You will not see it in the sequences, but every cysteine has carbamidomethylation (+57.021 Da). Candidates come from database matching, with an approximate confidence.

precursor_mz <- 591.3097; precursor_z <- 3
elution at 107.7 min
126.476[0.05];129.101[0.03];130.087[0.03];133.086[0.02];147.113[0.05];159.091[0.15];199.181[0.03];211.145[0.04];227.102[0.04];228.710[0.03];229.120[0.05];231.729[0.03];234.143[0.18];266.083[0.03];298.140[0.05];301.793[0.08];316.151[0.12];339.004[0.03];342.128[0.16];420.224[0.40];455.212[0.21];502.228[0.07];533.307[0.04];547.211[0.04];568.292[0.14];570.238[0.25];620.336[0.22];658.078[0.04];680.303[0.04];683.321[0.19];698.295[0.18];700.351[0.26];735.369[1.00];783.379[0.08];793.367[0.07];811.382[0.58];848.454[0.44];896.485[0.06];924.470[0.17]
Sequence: IPEDLDQLLDSIWSK
Posterior probability: 99%
Molecular formula: C80H126N18O27
Monoisotopic mass: 1770.9040 Da
Mass error: +1.9 ppm
Organism: Sordaria macrospora
Measured neutral mass: 1770.907 Da
Marked peaks: y1 = 147.113, y2 = 234.143, y3 = 420.224, y4 = 533.307, y5 = 620.336, y6 = 735.369, y7 = 848.454, b2 = 211.145, b4 = 455.212, b5 = 568.292, b6 = 683.321, b7 = 811.382, b8 = 924.470, y1-18 = 129.101, y1-17 = 130.087, b7-18 = 793.367, int. PE = 227.102, int. DL = 229.120, int. LDS-18 = 298.140, int. LDS = 316.151, int. PED = 342.128, int. DSIW = 502.228, int. PEDLD = 570.238, int. PEDLDQ = 698.295, W immonium = 159.091

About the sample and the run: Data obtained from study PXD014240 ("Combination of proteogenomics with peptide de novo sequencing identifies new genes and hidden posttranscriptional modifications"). Sample: Sordaria macrospora. Sample conditions: strain: R19027 (wild type); genotype: wild type; genome: PRJNA391581; material: mycelium; time: 7 days; medium: BMM liquid medium; method: trypsin digestion, pH 8. Proteins were subjected to digestion with trypsin.